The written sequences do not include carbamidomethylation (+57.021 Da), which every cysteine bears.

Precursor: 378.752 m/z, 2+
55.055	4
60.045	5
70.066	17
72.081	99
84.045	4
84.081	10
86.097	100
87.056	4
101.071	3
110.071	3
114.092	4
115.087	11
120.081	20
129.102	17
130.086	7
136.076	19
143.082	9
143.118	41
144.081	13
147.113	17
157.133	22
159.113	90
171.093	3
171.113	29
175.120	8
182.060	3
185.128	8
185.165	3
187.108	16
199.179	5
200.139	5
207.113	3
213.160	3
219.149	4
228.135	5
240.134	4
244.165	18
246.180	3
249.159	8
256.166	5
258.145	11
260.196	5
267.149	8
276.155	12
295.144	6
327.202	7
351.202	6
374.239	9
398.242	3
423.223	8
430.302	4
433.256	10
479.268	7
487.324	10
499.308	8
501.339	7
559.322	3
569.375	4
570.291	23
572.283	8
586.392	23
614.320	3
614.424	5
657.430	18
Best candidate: VAVINLK
Match confidence: good
Modifications: none
Share of listed intensity explained: 49%
Bonds covered: 6 of 6
Neutral mass: 755.489 Da
Marked peaks: 86.097 imm L/I; 72.081 imm V; 143.118 a2; 171.113 b2; 586.392 y5; 657.430 y6; 244.165 y4++; 129.102 y1-H2O; 147.113 y1; 487.324 y4; 84.081 imm K-NH3; 374.239 y3; 130.086 y1-NH3; 200.139 internal IN-CO; 228.135 internal IN; 260.196 y2; 87.056 imm N; 185.165 internal VI-CO; 213.160 internal VI; 398.242 internal AVIN
Looks chimeric with: AALALAVK [z=2] - 143.082 b2; 246.180 y2; 256.166 b3; 327.202 b4; 430.302 y4; 501.339 y5; 614.424 y6

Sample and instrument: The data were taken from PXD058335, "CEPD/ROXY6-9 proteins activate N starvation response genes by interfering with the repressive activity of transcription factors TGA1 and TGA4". The material is from Arabidopsis thaliana. Sample conditions: strain: Col-0; material: root; treatment: biotin 150 µM, 1 h; extract: streptavidin pull-down of biotinylated proteins. Digestion: trypsin. Mass spectrometer: Q Exactive HF. Peaks come from MaxQuant's processed lists, in which most multiply charged fragments are given as 1+.